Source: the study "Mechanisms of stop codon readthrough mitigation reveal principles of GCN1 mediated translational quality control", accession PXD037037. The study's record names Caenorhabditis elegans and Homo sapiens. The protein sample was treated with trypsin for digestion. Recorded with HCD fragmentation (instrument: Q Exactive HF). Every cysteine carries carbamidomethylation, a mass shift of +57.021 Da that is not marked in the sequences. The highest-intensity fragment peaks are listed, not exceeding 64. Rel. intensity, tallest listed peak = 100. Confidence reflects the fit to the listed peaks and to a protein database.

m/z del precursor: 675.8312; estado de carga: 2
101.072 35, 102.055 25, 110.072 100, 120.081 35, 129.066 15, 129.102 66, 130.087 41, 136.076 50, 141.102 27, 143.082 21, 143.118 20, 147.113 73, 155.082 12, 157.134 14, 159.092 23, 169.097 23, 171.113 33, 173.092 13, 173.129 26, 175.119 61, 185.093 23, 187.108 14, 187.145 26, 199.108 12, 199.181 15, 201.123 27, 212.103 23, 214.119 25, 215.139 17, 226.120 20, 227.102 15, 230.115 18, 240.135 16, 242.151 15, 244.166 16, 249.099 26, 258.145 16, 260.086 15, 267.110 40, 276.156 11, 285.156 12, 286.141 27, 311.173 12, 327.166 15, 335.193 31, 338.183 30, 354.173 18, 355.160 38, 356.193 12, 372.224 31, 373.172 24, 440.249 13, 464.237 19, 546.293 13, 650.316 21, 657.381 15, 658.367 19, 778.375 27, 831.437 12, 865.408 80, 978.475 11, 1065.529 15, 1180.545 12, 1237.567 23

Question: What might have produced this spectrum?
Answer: IGDSISGAWESTK
Posterior probability: 0.99

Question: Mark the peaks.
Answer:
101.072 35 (?), 102.055 25 (E immonium), 110.072 100 (?), 120.081 35 (?), 129.066 15 (?), 129.102 66 (y1-H2O), 130.087 41 (y1-NH3), 136.076 50 (?), 141.102 27 (?), 143.082 21 (?), 143.118 20 (a2), 147.113 73 (y1), 155.082 12 (?), 157.134 14 (?), 159.092 23 (W immonium), 169.097 23 (?), 171.113 33 (b2), 173.092 13 (?), 173.129 26 (?), 175.119 61 (?), 185.093 23 (?), 187.108 14 (?), 187.145 26 (?), 199.108 12 (?), 199.181 15 (?), 201.123 27 (?), 212.103 23 (?), 214.119 25 (?), 215.139 17 (?), 226.120 20 (?), 227.102 15 (?), 230.115 18 (?), 240.135 16 (?), 242.151 15 (?), 244.166 16 (?), 249.099 26 (?), 258.145 16 (a3), 260.086 15 (int GDS), 267.110 40 (?), 276.156 11 (?), 285.156 12 (?), 286.141 27 (b3), 311.173 12 (?), 327.166 15 (?), 335.193 31 (y3), 338.183 30 (?), 354.173 18 (?), 355.160 38 (b4-H2O), 356.193 12 (?), 372.224 31 (?), 373.172 24 (b4), 440.249 13 (?), 464.237 19 (y4), 546.293 13 (?), 650.316 21 (y5), 657.381 15 (?), 658.367 19 (?), 778.375 27 (y7), 831.437 12 (?), 865.408 80 (y8), 978.475 11 (?), 1065.529 15 (y10), 1180.545 12 (y11), 1237.567 23 (y12)